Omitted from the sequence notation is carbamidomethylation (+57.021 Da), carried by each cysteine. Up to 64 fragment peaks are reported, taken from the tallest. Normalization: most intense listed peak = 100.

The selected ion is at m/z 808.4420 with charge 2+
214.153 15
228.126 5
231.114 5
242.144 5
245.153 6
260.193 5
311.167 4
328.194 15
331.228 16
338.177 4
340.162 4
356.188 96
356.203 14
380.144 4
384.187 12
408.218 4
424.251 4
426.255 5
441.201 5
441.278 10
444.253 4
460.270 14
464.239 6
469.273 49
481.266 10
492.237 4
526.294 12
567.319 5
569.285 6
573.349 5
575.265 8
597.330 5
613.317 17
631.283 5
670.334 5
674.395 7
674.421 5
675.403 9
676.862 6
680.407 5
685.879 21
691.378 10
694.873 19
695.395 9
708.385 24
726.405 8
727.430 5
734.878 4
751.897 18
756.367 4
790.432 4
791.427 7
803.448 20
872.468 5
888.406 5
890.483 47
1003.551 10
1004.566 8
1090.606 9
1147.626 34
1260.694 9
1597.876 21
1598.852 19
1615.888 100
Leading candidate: unassigned
Precursor neutral mass: 1614.869 Da

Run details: Digestion enzyme: trypsin.